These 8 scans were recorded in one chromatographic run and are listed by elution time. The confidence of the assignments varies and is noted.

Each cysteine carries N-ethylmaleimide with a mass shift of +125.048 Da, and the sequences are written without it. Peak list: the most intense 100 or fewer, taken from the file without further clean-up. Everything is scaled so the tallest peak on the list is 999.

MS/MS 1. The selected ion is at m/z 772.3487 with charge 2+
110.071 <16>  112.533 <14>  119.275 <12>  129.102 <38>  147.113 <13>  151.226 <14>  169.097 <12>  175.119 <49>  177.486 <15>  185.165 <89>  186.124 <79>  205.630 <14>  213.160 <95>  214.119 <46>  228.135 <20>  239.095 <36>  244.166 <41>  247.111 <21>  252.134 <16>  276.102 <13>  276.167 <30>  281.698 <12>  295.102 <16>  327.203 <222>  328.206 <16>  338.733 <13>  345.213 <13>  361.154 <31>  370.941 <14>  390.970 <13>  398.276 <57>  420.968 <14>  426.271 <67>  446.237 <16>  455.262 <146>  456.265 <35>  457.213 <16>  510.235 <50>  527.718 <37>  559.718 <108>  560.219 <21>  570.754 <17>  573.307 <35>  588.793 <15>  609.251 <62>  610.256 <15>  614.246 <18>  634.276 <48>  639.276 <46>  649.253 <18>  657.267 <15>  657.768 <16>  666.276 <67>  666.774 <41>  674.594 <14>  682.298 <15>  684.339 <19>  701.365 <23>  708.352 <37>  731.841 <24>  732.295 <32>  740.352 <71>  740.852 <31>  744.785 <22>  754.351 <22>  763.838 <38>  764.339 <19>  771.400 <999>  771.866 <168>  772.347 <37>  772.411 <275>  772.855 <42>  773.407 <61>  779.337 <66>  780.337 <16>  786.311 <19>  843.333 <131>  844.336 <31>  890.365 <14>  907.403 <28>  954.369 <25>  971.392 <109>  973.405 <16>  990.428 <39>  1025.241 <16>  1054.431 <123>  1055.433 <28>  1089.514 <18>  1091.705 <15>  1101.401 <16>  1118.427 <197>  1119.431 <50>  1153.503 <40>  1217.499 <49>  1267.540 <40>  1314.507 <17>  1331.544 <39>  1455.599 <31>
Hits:
  VLNVM(+15.99)QGM(+31.99)ESMTR 50%
  VLNVM(+15.99)QGMESM(+31.99)TR 35%
Source protein: E3 ubiquitin-protein ligase UBR1 (Ubr1, Q9VX91)
Peak assignments, assuming the first: 327.203 b3, 1118.427 y9, 843.333 y7, 1054.431 y9-CH4SO, 971.392 y8, 559.718 y9++, 213.160 b2, 185.165 a2, 186.124 NV-CO internal, 740.352 p-CH4SO++, 666.276 y11++, 426.271 b4, 609.251 y10++, 398.276 a4, 1119.431 y9 M+1, 1217.499 y10, 175.119 y1, 634.276 y11-CH4SO++, 214.119 NV internal, 772.855 p++ M+1, 666.774 y11++ M+1, 1267.540 y11-CH4SO, 1153.503 y10-CH4SO, 1331.544 y11, 763.838 p-NH3++, 527.718 y9-CH4SO++, 772.347 p++, 573.307 b5, 361.154 NVM(+15.99) internal, 740.852 p-CH4SO++ M+1, 844.336 y7 M+1, 276.167 y2, 1055.433 y9-CH4SO M+1, 954.369 y8-NH3, 701.365 b6, 560.219 y9++ M+1, 247.111 VM(+15.99) internal, 228.135 LN internal, 786.311 y6, 684.339 b6-NH3, 764.339 p-NH3++ M+1, 1314.507 y11-NH3, 1101.401 y9-NH3, 657.768 y11-H2O++ M+1, 328.206 b3 M+1, 657.267 y11-H2O++, 276.102 M(+15.99)Q internal

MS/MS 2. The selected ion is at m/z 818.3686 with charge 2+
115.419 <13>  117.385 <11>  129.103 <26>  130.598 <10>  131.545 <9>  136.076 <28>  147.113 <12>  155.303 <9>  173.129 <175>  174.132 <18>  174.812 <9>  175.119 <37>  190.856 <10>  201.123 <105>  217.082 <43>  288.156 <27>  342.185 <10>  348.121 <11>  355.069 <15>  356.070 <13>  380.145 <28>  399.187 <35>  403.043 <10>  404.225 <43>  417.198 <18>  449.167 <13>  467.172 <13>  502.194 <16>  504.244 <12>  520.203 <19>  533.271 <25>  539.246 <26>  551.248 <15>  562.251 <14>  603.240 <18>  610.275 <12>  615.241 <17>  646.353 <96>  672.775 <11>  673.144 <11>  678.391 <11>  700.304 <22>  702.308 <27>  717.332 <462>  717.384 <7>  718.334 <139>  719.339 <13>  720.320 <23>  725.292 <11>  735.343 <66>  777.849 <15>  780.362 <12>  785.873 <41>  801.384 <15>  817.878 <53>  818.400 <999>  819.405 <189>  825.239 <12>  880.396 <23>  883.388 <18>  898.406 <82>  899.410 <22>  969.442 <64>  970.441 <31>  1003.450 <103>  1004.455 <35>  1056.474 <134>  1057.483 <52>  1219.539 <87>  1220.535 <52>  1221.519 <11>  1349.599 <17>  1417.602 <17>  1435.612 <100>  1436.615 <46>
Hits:
  TVSEYSAYW(+15.99)EQTR 90%
Elemental formula: C72H102N18O26 | Theoretical neutral mass: 1634.7213 Da | Intensity explained: 50%
Peak assignments: 717.332 y5-H2O, 173.129 a2, 718.334 y5-H2O M+1, 1056.474 y8, 201.123 b2, 1435.612 y11, 1219.539 y9, 898.406 y6, 735.343 y5, 969.442 y7, 1057.483 y8 M+1, 1220.535 y9 M+1, 1436.615 y11 M+1, 217.082 SE internal, 404.225 y3, 175.119 y1, 399.187 b4-H2O, 970.441 y7 M+1, 380.145 SEY internal, 136.076 immonium Y, 288.156 b3, 533.271 y4, 720.320 b7-H2O, 880.396 y6-H2O, 899.410 y6 M+1, 883.388 b8-H2O, 417.198 b4, 174.132 a2 M+1, 1417.602 y11-H2O, 562.251 b5-H2O, 719.339 y5-H2O M+2, 610.275 y9++

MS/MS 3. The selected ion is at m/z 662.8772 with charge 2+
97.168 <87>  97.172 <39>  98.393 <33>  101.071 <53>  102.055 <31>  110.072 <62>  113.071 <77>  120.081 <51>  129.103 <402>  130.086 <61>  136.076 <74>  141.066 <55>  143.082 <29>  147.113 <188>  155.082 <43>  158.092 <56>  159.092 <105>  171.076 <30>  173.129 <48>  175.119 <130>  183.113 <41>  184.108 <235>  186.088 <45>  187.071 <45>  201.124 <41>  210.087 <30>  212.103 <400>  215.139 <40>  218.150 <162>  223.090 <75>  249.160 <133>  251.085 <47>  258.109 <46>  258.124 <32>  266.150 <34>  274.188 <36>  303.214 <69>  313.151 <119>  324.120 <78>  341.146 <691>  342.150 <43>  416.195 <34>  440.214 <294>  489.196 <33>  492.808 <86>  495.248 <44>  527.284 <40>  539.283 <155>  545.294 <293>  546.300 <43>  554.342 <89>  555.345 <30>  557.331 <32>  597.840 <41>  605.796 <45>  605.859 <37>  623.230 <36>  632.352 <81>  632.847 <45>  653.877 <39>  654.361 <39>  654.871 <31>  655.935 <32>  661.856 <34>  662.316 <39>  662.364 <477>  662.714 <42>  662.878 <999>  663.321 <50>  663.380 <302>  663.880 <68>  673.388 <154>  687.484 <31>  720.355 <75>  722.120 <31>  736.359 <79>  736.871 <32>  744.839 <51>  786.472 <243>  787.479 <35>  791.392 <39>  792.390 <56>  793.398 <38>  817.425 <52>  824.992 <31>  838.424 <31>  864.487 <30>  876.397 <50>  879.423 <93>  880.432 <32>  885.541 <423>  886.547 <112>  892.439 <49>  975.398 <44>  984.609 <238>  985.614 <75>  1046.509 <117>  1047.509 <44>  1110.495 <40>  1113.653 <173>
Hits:
  (+26.02)-NAEVVLKPTEAK 90%
Theoretical neutral mass: 1323.7398 Da | Intensity explained: 63% | Source protein: Tripeptidyl-peptidase 2 (TppII, Q9V6K1)
Peak assignments: 662.878 p++, 341.146 b3, 885.541 y8, 129.103 y1-H2O, 212.103 b2, 663.380 p++ M+1, 440.214 b4, 545.294 y5, 786.472 y7, 984.609 y9, 184.108 a2, 147.113 y1, 1113.653 y10, 218.150 y2, 539.283 b5, 673.388 y6, 313.151 a3, 886.547 y8 M+1, 492.808 y9++, 324.120 b3-NH3, 113.071 a1, 985.614 y9 M+1, 663.880 p++ M+2, 130.086 y1-NH3, 141.066 b1, 342.150 b3 M+1, 546.300 y5 M+1, 201.124 y2-NH3, 527.284 y5-H2O, 654.361 p-NH3++, 653.877 p-H2O++, 787.479 y7 M+1, 557.331 y10++, 102.055 immonium E

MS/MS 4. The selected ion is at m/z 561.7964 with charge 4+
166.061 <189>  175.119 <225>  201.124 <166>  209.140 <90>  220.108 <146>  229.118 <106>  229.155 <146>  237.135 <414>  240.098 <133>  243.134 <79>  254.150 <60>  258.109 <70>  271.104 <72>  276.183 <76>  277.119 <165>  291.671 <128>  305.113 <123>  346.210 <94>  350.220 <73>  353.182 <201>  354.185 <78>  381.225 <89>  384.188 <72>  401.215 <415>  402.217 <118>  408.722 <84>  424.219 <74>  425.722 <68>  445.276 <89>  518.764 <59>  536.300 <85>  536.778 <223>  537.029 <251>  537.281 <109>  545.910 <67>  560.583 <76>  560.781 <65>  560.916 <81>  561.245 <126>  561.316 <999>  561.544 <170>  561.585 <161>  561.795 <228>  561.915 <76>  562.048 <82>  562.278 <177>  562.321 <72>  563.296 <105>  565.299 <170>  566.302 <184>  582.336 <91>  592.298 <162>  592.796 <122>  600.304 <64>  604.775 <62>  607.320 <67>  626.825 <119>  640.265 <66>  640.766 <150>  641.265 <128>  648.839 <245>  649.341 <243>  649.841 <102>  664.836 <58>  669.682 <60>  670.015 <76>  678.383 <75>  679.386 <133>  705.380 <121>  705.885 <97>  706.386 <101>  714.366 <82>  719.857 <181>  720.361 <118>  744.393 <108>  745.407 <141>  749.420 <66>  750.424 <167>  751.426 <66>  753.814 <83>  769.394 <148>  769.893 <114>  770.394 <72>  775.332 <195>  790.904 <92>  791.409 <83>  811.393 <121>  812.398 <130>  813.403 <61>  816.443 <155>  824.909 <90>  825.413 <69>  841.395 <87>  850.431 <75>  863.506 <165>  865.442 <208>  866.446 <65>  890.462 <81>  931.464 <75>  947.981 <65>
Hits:
  VHLDIQVGEHAIDYAHVAQK isolated at M+1 98%
Elemental formula: C100H155N29O30 | Theoretical neutral mass: 2242.1495 Da | Intensity explained: 27%
Peak assignments: 237.135 b2, 537.029 y19++++ M+1, 561.795 p++++ M+1, 536.778 y19++++, 719.857 y13++, 561.544 p++++, 816.443 y7, 769.394 y14++, 291.671 y5++, 626.825 y11++, 720.361 y13++ M+1, 769.893 y14++ M+1, 537.281 y19++++ M+2, 346.210 y3, 582.336 y5, 824.909 y15-NH3++, 209.140 a2, 445.276 y4, 408.722 y7++, 562.048 p++++ M+2, 714.366 b13++, 670.015 y18+++ M+1, 931.464 y8, 350.220 b3, 770.394 y14++ M+2, 825.413 y15-NH3++ M+1, 669.682 y18+++

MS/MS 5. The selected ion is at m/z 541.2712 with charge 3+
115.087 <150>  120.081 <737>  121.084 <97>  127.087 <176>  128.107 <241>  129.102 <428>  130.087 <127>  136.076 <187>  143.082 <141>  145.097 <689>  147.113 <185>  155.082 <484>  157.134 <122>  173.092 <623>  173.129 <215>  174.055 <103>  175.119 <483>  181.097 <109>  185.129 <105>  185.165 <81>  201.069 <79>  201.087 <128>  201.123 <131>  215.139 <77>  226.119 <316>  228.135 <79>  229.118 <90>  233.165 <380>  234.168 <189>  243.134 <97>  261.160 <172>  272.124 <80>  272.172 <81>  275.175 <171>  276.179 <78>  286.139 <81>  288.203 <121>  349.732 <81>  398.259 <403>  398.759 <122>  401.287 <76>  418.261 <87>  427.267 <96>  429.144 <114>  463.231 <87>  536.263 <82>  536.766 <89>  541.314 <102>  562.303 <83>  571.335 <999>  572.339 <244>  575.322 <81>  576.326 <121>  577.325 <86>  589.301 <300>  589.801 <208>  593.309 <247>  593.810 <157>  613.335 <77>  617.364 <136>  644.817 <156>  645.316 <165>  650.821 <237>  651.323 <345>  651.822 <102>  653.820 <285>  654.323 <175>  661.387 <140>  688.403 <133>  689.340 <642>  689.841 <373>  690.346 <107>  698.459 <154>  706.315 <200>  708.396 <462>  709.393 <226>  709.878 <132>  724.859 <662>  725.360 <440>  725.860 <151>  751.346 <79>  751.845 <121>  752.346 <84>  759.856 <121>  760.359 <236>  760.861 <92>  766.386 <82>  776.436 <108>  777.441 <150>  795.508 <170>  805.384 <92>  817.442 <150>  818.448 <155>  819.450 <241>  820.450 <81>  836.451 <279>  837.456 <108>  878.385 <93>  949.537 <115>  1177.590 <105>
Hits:
  ATAAECLQHPWLR isolated at M+1 99%
Elemental formula: C72H109N21O20S | Theoretical neutral mass: 1619.7878 Da | Intensity explained: 48%
Peak assignments: 571.335 y4, 145.097 a2, 724.859 y11++, 689.340 y10++, 173.092 b2, 155.082 b2-H2O, 175.119 y1, 708.396 y5, 725.360 y11++ M+1, 689.841 y10++ M+1, 226.119 b3-H2O, 589.301 y8++, 653.820 y9++, 836.451 y6, 572.339 y4 M+1, 709.393 y5 M+1, 589.801 y8++ M+1, 654.323 y9++ M+1, 645.316 y9-H2O++ M+1, 644.817 y9-H2O++, 725.860 y11++ M+2, 115.087 AA-CO internal, 143.082 AA internal, 201.087 AE internal, 288.203 y2, 949.537 y7, 429.144 AEC internal, 837.456 y6 M+1, 690.346 y10++ M+2, 1177.590 y8, 272.124 AAE internal

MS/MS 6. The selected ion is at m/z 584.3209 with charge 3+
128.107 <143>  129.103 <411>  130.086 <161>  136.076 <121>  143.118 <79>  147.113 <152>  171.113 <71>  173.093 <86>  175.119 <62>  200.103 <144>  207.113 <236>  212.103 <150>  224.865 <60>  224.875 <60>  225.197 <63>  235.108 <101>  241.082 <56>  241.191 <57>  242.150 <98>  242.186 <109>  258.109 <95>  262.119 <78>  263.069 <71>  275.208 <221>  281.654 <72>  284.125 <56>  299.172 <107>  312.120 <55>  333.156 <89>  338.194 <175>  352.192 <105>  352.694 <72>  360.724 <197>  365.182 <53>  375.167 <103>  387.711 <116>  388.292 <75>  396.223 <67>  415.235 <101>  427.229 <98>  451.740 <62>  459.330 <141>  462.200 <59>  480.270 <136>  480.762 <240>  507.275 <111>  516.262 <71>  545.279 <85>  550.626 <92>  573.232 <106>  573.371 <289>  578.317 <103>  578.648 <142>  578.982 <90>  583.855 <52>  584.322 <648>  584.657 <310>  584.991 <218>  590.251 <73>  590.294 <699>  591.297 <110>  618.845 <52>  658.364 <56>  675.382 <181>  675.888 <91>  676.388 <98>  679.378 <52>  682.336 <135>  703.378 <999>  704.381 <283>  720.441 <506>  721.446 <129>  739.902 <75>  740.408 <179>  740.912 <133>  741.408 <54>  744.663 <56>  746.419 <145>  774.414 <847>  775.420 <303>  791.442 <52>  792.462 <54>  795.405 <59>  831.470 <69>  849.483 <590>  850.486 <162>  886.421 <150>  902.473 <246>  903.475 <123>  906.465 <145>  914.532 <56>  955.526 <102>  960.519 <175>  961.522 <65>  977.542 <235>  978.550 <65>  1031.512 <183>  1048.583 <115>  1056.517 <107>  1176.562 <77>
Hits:
  (+42.01)-LRDYLAQEFNALKK 70%
  something unlisted 30%
Peak assignments: 703.378 b5, 774.414 b6, 590.294 b4, 584.322 p+++, 849.483 y7, 720.441 y6, 129.103 y1-H2O, 584.657 p+++ M+1, 775.420 b6 M+1, 573.371 y5, 704.381 b5 M+1, 902.473 b7, 480.762 y8-NH3++, 977.542 y8, 275.208 y2, 584.991 p+++ M+2, 360.724 y6++, 1031.512 b8, 675.382 a5, 960.519 y8-NH3, 850.486 y7 M+1, 130.086 y1-NH3, 147.113 y1, 746.419 a6, 200.103 AQ internal, 128.107 a1, 578.648 p-NH3+++, 459.330 y4, 480.270 y8-H2O++, 682.336 b11++, 721.446 y6 M+1, 903.475 b7 M+1, 136.076 immonium Y, 387.711 b6++, 1048.583 y9, 591.297 b4 M+1, 242.186 LK internal, 299.172 NAL internal, 352.192 b5++, 578.317 p-H2O+++, 676.388 a5 M+1, 427.229 b3, 258.109 QE internal, 578.982 p-NH3+++ M+1, 333.156 FNA internal, 262.119 FN internal, 388.292 y3, 352.694 b5++ M+1, 516.262 b8++, 831.470 y7-H2O, 961.522 y8-NH3 M+1, 978.550 y8 M+1, 451.740 b7++, 462.200 EFNA internal

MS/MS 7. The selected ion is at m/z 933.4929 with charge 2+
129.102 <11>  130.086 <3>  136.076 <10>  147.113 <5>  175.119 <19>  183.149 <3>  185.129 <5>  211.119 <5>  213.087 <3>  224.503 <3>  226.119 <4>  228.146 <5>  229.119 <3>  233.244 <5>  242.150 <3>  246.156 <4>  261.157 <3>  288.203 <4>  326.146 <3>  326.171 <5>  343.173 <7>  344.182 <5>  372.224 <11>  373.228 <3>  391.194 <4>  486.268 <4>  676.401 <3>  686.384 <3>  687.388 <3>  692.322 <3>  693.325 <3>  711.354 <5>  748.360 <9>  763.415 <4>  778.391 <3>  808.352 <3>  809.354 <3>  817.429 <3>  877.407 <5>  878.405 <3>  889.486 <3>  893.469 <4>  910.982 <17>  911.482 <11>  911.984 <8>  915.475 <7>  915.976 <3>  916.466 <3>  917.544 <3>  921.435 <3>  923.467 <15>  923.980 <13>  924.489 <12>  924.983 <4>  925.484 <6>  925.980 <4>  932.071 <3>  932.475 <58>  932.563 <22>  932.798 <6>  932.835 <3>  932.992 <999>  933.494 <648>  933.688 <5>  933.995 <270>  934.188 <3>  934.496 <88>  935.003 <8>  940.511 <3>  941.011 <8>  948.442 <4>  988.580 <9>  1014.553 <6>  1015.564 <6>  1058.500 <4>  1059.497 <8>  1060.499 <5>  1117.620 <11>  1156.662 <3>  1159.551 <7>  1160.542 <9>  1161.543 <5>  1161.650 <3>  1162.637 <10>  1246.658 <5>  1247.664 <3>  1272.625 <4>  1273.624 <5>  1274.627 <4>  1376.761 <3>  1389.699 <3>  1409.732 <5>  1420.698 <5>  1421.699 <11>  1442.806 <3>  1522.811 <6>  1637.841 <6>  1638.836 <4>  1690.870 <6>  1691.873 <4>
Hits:
  ARDIYEEAIQTVTTVR isolated at M+1 99%
Elemental formula: C80H133N23O28 | Theoretical neutral mass: 1863.9690 Da | Intensity explained: 84% | Source protein: Pre-mRNA-splicing factor syf1 homolog (fand, A1Z9G2)
Peak assignments: 932.992 p++, 933.494 p++ M+1, 933.995 p++ M+2, 934.496 p++ M+3, 175.119 y1, 923.980 p-H2O++, 924.489 p-H2O++ M+1, 1117.620 y10, 136.076 immonium Y, 988.580 y9, 748.360 b6, 343.173 b3, 1690.870 b15, 1522.811 y13, 925.484 p-H2O++ M+3, 1637.841 y14, 877.407 b7, 211.119 b2-NH3, 1246.658 y11, 1409.732 y12, 1273.624 b11-H2O M+1, 228.146 b2, 924.983 p-H2O++ M+2, 948.442 b8, 1638.836 y14 M+1, 1274.627 b11-H2O M+2, 1691.873 b15 M+1, 1272.625 b11-H2O, 1389.699 b12, 917.544 y8, 326.146 b3-NH3, 1247.664 y11 M+1, 878.405 b7 M+1, 676.401 y6

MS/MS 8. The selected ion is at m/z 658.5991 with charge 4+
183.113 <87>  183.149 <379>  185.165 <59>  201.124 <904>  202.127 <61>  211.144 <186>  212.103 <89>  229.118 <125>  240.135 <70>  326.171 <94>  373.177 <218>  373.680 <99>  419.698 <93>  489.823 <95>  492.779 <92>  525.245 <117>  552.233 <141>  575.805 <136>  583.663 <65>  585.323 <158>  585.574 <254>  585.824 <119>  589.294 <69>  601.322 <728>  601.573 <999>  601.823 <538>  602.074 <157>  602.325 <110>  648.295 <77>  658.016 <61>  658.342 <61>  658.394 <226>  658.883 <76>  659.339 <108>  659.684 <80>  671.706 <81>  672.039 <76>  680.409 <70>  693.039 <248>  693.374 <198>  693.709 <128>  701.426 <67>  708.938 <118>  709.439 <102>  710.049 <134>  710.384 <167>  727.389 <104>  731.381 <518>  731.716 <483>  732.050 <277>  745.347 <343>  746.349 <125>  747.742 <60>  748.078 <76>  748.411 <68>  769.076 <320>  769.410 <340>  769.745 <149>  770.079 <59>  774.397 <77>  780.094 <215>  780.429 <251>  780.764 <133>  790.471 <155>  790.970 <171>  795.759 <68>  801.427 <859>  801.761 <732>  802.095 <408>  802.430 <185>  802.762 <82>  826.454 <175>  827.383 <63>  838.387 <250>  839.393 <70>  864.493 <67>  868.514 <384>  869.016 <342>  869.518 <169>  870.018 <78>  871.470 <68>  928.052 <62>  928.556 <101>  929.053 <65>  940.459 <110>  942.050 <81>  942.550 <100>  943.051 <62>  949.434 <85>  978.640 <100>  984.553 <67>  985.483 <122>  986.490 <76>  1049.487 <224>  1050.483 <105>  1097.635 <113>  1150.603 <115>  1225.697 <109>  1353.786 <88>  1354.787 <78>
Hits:
  DIPIDFRIELIQKPNPSGAGFM(+15.99)R isolated at M+1 85%
  something unlisted 15%
Elemental formula: C118H188N32O34S | Theoretical neutral mass: 2629.3686 Da | Intensity explained: 53%
Peak assignments: 601.573 y21++++ M+1, 201.124 a2, 801.427 y21+++, 801.761 y21+++ M+1, 601.322 y21++++, 601.823 y21++++ M+2, 731.381 y19+++, 731.716 y19+++ M+1, 802.095 y21+++ M+2, 769.410 y20+++ M+1, 769.076 y20+++, 732.050 y19+++ M+2, 838.387 y8, 693.039 y18+++, 1049.487 y10, 693.374 y18+++ M+1, 802.430 y21+++ M+3, 602.074 y21++++ M+3, 769.745 y20+++ M+2, 693.709 y18+++ M+2, 229.118 b2, 985.483 y10-CH4SO, 525.245 y10++, 1050.483 y10 M+1, 326.171 b3, 419.698 y8++, 986.490 y10-CH4SO M+1, 839.393 y8 M+1, 589.294 y11++, 202.127 a2 M+1, 770.079 y20+++ M+3

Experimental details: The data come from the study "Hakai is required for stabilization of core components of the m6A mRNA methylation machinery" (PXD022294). In terms of species, the sample is from Drosophila melanogaster. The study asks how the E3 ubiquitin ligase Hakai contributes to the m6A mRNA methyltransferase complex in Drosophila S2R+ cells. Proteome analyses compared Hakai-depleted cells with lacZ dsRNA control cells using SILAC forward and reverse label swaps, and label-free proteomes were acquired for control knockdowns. Experimental condition: strain: S2R+; material: cells; genotype: control knockdown (lacZ dsRNA). enzyme=trypsin. Spectra were recorded on Q Exactive Plus using HCD fragmentation.